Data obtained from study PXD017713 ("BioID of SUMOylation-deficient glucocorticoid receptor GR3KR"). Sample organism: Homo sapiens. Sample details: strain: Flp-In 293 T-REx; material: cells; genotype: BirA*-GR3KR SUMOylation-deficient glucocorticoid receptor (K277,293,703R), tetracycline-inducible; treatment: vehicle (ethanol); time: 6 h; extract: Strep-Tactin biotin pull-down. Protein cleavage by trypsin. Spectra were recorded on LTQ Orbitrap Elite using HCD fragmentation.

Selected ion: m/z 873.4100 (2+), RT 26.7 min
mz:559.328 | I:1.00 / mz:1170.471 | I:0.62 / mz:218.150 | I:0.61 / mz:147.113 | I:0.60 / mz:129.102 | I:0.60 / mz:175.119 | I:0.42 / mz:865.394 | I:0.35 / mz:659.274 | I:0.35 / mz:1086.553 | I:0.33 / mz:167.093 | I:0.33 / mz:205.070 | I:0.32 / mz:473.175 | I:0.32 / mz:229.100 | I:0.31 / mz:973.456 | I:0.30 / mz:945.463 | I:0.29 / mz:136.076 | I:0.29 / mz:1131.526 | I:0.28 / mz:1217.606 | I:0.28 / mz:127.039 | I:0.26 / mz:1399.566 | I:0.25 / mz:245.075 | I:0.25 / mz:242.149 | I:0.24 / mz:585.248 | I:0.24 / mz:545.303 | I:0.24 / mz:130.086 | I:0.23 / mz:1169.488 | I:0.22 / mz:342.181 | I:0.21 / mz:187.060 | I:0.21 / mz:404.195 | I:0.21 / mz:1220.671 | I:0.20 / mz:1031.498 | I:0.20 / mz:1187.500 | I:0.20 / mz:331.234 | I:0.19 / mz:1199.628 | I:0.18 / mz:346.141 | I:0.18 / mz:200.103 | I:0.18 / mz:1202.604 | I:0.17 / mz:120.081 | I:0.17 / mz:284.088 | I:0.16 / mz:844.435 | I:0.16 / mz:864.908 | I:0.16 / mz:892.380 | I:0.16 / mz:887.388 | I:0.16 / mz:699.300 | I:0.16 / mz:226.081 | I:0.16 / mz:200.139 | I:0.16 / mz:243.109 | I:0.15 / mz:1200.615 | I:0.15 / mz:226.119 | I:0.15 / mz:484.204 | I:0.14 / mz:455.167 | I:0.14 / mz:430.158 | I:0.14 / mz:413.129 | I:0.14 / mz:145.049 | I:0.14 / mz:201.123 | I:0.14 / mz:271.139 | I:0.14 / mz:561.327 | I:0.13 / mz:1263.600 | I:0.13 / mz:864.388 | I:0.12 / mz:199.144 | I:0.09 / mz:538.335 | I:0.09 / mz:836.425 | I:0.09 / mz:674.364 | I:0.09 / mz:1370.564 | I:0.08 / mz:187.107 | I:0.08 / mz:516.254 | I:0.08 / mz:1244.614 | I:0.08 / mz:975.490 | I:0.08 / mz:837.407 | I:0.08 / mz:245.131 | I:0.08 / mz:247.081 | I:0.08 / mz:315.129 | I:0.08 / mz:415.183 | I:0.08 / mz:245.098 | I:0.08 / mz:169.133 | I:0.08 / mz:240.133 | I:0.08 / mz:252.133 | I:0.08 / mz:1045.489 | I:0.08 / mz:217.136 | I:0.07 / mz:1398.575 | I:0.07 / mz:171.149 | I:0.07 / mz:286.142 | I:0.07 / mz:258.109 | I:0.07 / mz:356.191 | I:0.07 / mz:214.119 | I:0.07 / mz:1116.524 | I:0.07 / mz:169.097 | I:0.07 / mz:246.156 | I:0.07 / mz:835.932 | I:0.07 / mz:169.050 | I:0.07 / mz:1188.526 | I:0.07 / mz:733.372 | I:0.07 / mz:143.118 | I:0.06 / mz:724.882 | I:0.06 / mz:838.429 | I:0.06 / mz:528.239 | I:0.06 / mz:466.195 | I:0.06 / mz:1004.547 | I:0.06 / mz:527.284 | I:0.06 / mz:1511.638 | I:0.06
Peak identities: 147.113 is y1; 218.150 is y2; 331.234 is y3; 559.328 is y5; 1031.498 is y8; 516.254 is y8^2+; 1217.606 is y10; 430.158 is b4; 1187.500 is b10; 129.102 is y1-H2O; 130.086 is y1-NH3; 200.139 is y2-H2O; 201.123 is y2-NH3; 284.088 is b3-NH3; 413.129 is b4-NH3; 892.380 is b8-NH3; 1169.488 is b10-H2O; 1170.471 is b10-NH3; 585.248 is b10-H2O^2+; 1398.575 is b12-NH3; 699.300 is b12-H2O^2+; 1511.638 is b13-NH3; 864.908 is precursor-NH3^2+; 473.175 is internal-H[Carbamidomethyl]YD; 136.076 is imm. Y
Possible identities:
- QGDEVSVH[Carbamidomethyl]YDPMIAK: 75%
Neutral mass: 1744.805 Da